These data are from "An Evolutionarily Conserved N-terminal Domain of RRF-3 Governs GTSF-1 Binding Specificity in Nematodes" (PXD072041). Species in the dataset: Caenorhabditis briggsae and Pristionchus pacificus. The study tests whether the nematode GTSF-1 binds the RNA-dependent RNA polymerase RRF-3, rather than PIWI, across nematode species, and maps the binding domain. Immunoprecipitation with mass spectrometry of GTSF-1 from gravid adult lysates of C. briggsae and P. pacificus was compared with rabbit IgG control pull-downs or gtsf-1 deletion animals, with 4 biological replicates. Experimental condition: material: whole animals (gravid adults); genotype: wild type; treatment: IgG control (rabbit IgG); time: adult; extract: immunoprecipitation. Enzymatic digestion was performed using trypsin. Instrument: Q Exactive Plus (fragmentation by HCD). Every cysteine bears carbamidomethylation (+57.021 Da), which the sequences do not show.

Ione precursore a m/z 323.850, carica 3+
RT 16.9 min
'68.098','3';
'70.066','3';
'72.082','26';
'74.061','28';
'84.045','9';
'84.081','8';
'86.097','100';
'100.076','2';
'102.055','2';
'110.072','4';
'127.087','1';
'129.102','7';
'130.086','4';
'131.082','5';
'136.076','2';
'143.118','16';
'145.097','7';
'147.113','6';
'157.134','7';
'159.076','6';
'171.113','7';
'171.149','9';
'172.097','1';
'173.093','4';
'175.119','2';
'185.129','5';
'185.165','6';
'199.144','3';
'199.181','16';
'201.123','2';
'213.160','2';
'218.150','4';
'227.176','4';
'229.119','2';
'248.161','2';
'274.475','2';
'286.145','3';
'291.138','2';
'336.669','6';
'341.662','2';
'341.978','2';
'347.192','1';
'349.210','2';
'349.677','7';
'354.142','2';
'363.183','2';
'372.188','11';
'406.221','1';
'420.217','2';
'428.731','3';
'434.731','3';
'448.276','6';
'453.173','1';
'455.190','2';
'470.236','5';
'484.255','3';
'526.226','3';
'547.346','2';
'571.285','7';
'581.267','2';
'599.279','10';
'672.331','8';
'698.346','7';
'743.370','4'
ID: LLATSHEAK
Assignment confidence: 0.99
Other contenders: none in contention
Monoisotopic mass: 968.5291 Da | Share of listed intensity explained: 63% | Source protein: UTP--glucose-1-phosphate uridylyltransferase (WBGene00098047, A0A2A6CD55) | Location: 44-52 | Taxon: Pristionchus pacificus | Order not shown by the fragments: none
Ions assigned: 147.113 y1 | 74.061 y1^2 | 218.150 y2 | 347.192 y3 | 484.255 y4 | 571.285 y5 | 286.145 y5^2 | 672.331 y6 | 336.669 y6^2 | 743.370 y7 | 372.188 y7^2 | 428.731 y8^2 | 227.176 b2 | 129.102 y1-H2O | 130.086 y1-NH3 | 201.123 y2-NH3 | 363.183 y7-H2O^2 | 420.217 y8-NH3^2 | 199.181 a2 | 145.097 int AT-CO | 157.134 int LA-CO | 173.093 int AT | 185.129 int LA | 354.142 int SHE | 455.190 int TSHE | 84.045 imm E-H2O | 84.081 imm K-NH3 | 86.097 imm L/I | 102.055 imm E | 110.072 imm H